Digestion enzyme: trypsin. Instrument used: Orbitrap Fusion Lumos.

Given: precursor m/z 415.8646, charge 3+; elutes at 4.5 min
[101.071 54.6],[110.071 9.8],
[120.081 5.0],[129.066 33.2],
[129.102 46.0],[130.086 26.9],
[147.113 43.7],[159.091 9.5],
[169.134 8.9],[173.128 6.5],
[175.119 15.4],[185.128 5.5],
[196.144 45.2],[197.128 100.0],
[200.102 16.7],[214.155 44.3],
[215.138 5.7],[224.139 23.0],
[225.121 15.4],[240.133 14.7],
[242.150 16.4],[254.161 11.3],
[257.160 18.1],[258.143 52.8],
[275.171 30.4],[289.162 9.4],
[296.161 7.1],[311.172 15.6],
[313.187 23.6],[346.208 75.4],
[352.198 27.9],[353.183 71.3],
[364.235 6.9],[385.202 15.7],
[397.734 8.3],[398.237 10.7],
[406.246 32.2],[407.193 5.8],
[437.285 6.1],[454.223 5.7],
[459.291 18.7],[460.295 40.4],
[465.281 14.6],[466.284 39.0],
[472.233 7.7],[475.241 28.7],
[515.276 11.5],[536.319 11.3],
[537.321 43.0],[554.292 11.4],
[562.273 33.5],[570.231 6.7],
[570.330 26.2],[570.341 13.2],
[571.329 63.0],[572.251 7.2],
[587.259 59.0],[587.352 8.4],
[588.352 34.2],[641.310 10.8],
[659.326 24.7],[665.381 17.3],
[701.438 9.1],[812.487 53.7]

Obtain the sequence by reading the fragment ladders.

The precursor is at m/z 415.8646, its charge is 3+, and its neutral mass is 1244.572 Da.

The y series is read from the C-terminus and starts from water plus a proton (19.018):
y1 175.119: +156.101 = R
y2 289.162: +114.043 = N
y3 475.241: +186.079 = W
y4 562.273: +87.032 = S
y5 659.326: +97.053 = P
Intact peptide (MH+) less the final y ion: 586.25 = a gap (residues unknown)

b ladder (N-terminus first), start = proton (1.007):
b2 254.161: +253.154 = tentatively P + R, order unknown
b3 385.202: +131.041 = M
b4 472.233: +87.031 = S
b5 587.259: +115.026 = D

What the steps support is <253.154>MSDPSWNR; they leave the rest open.

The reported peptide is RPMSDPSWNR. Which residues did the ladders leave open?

253.154 Da is RP, whose residues add up to 253.154.
The whole peptide comes to 1244.572 Da, against 1244.572 measured.

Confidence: 99%
Marked peaks:
m/z 159.091: imm(W)
m/z 175.119: y1
m/z 254.161: b2
m/z 289.162: y2
m/z 385.202: b3
m/z 454.223: b4-H2O
m/z 472.233: b4
m/z 475.241: y3
m/z 562.273: y4
m/z 570.231: b5-NH3
m/z 587.259: b5
m/z 641.310: y5-H2O
m/z 659.326: y5